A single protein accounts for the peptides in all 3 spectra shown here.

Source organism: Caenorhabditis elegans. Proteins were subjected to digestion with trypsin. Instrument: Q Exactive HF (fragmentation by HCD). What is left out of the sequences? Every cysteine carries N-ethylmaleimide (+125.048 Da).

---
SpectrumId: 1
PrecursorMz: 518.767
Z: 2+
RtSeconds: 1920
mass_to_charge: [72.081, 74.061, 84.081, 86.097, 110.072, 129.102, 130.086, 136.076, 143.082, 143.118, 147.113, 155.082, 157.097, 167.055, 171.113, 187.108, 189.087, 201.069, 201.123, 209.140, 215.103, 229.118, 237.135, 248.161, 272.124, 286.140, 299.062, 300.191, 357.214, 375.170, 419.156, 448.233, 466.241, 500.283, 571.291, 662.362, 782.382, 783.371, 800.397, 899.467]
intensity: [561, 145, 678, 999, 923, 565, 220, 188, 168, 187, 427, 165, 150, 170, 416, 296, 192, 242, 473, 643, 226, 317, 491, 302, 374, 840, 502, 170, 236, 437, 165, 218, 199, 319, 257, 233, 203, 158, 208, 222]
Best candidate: HVQTPVCK
Probability correct: 99%
Assigned peaks: immonium H = 110.072; immonium K-NH3 = 84.081; a2 = 209.140; y1-H2O = 129.102; immonium V = 72.081; b2 = 237.135; y2 = 375.170; y1 = 147.113; y4 = 571.291; b6 = 662.362; y7 = 899.467; y1-NH3 = 130.086; b4-H2O = 448.233; y6 = 800.397; y6-H2O = 782.382; b4 = 466.241; y6-NH3 = 783.371; immonium T = 74.061

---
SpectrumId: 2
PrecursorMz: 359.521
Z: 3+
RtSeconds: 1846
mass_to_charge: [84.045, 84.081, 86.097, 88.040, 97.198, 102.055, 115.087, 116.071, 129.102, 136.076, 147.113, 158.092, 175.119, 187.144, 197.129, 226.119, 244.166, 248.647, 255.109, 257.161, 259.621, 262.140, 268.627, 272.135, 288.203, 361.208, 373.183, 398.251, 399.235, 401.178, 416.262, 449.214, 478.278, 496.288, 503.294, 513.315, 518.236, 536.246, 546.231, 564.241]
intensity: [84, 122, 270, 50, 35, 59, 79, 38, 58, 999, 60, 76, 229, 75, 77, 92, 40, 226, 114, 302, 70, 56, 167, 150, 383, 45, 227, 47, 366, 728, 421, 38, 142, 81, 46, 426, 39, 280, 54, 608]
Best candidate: DREYPQIR
Probability correct: 99%
Assigned peaks: immonium Y = 136.076; b3 = 401.178; b4 = 564.241; y4 = 513.315; y3 = 416.262; y2 = 288.203; y3-NH3 = 399.235; y4^2 = 257.161; a4 = 536.246; immonium L/I = 86.097; y1 = 175.119; a3 = 373.183; y4-NH3^2 = 248.647; b2 = 272.135; b2-NH3 = 255.109; internal-PQ = 226.119; immonium E-H2O = 84.045; y4-NH3 = 496.288; y1-NH3 = 158.092; immonium E = 102.055; b4-H2O = 546.231; a1 = 88.040; y3-H2O = 398.251; internal-REY = 449.214

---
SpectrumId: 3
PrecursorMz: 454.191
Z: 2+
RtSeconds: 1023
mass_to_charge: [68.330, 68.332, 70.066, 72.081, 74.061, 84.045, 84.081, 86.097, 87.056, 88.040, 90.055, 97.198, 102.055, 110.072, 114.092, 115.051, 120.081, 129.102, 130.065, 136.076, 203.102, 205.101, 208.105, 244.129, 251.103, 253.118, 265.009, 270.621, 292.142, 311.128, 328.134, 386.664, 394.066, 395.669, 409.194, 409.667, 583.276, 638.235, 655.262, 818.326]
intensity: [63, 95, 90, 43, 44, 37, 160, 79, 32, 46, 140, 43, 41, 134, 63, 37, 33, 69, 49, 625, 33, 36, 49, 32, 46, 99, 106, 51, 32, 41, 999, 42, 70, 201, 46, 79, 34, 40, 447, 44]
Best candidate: HRDMDYA
Probability correct: 85%
Assigned peaks: b5^2 = 328.134; immonium Y = 136.076; b5 = 655.262; y1 = 90.055; immonium H = 110.072; y2 = 253.118; b6^2 = 409.667; b4^2 = 270.621; b3 = 409.194; immonium D = 88.040; b6 = 818.326; b5-NH3 = 638.235

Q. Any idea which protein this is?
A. Vitellogenin-6 (vit-6, P18948).